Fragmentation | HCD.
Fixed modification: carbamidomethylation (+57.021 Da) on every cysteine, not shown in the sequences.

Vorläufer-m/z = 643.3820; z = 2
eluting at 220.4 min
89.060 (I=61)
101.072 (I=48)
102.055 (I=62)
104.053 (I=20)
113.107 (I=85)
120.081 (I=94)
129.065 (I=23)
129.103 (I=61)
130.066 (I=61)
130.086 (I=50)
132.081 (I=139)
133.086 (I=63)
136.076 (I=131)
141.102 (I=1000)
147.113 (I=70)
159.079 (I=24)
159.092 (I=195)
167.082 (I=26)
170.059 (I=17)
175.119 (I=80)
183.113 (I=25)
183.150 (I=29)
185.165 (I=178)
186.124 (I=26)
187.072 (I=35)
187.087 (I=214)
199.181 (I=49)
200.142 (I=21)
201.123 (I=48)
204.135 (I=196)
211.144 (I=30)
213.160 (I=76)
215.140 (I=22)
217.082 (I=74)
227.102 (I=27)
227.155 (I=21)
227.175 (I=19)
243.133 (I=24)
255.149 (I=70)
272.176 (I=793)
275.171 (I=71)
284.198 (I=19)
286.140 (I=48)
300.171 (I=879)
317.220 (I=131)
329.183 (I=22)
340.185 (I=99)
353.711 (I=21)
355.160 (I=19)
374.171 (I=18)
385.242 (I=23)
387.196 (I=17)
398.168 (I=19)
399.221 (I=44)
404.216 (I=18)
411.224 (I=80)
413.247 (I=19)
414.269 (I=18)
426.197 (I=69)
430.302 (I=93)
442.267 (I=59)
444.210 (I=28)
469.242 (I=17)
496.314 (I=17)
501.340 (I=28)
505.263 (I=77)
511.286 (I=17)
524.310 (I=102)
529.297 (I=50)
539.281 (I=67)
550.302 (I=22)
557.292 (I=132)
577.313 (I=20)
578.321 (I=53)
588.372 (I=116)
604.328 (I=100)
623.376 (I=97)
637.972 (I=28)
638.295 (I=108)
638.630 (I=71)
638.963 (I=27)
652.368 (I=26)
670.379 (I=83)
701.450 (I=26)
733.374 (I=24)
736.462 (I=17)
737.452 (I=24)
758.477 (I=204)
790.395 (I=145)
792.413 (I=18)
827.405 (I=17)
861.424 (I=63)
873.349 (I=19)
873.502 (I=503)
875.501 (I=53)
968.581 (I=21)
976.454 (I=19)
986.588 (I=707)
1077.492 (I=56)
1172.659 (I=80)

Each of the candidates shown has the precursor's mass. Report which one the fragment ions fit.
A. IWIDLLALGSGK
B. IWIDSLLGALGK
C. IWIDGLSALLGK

IWIDGLSALLGK, listed as C. Looking at matched b and y ions, we get 8 for A, 9 for B and 12 for C.

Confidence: secure, 99%
Labelled peaks:
129.103	y1-H2O
130.086	y1-NH3
147.113	y1
159.092	Imm-W
183.113	internal-LS-H2O
186.124	y2-H2O
199.181	internal-LL-CO
201.123	internal-LS
204.135	y2
227.175	internal-LL
272.176	a2
284.198	internal-LLG
286.140	internal-IDG
300.171	b2
317.220	y3
329.183	internal-GLSA
385.242	internal-LSAL
399.221	internal-IDGL
430.302	y4
501.340	y5
578.321	y11-NH3 2+
588.372	y6
701.450	y7
758.477	y8
873.502	y9
968.581	y10-H2O
986.588	y10
1172.659	y11